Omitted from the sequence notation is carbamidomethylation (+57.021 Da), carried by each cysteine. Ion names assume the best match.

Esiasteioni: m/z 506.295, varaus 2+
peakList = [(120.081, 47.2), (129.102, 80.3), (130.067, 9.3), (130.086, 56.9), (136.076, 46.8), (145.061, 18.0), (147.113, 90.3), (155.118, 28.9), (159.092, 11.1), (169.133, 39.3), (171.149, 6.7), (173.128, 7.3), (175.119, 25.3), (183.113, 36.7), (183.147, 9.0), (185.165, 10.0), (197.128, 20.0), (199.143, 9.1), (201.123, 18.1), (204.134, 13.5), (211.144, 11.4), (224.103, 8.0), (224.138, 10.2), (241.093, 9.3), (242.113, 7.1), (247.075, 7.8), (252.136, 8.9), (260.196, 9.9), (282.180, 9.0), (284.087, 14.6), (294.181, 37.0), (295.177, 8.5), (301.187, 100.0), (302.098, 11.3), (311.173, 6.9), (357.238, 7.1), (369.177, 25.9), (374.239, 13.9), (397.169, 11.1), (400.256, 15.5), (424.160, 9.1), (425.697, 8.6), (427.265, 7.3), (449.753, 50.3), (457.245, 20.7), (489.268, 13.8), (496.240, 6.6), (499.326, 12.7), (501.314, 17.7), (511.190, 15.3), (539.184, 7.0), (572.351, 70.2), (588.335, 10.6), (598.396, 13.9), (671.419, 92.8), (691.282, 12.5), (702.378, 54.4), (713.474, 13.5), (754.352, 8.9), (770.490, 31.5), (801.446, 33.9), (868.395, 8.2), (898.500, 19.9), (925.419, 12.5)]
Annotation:
  147.11 y1
  129.10 y1-H2O
  130.09 y1-NH3
  702.38 y7
  449.75 y9²⁺
  801.45 y8
  898.50 y9
  374.24 y4
  489.27 y5
  211.14 b2
  588.34 y6
  260.20 y2
  183.15 a2
  311.17 internal PVN
Likeliest peptide: IPVNVDGGLK
Probability correct: 0.99
Modified residues: none | Molecular formula: C45H78N12O14 | Theoretical neutral mass: 1010.5760 Da | Matched intensity: 31% | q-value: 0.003 | Residues the ladder does not order: none
Likely interfering peptide: EGDIVVVPGK/2 at m/z 506.79, with y2 204.13, y3 301.19, b3 302.10, y4 400.26, y5 499.33, y6 598.40

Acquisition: Experimental condition: organism: Metallosphaera javensis and Candidatus Micrarchaeota ARM-1; material: whole cells; treatment: co-culture with symbiont ARM-1. The peptides result from digestion with trypsin. The instrument was Orbitrap Exploris 480, and the fragmentation method was HCD.